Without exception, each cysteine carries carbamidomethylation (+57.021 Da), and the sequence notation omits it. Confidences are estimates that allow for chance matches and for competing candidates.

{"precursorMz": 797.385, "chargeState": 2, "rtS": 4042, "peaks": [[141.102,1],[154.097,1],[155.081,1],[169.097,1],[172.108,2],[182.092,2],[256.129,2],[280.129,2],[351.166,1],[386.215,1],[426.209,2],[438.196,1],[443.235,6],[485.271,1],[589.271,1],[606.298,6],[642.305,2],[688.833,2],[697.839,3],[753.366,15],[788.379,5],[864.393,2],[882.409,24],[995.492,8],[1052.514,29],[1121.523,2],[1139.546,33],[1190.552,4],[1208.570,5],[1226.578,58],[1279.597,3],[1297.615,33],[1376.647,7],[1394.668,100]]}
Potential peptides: {"QAPASSGIEFYGPNR": 0.99}
PTMs: none
Theoretical neutral mass: 1592.7583 Da
Matched intensity: 97%
Cleavages seen: 11 of 14
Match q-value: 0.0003
Protein match: Chlorophyll a-b binding protein, chloroplastic (LhcII-1.3, Q93WL4)
Position in protein: 31-45
Order not shown by the fragments: Q1-A2, P13-R15
Matched peaks: 141.102 is AP-28 internal, 155.081 is GP internal, 169.097 is AP internal, 172.108 is a2, 182.092 is b2-18, 256.129 is PAS internal, 280.129 is b3-17, 351.166 is b4-17, 386.215 is y3, 426.209 is y4-17, 438.196 is b5-17, 443.235 is y4, 589.271 is y5-17, 606.298 is y5, 688.833 is y13-18(2+), 697.839 is y13(2+), 753.366 is y6, 788.379 is parent-18(2+), 864.393 is y7-18, 882.409 is y7, 995.492 is y8, 1052.514 is y9, 1139.546 is y10, 1190.552 is b12-18, 1226.578 is y11, 1279.597 is y12-18, 1297.615 is y12, 1376.647 is y13-18, 1394.668 is y13

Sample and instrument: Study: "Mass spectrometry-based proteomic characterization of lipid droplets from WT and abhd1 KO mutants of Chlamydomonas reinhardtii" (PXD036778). Taxon: Chlamydomonas reinhardtii. Sample details: material: isolated lipid droplets; treatment: nitrogen starvation; genotype: wild type. The proteins underwent trypsin digestion. Acquisition was done on Q Exactive HF.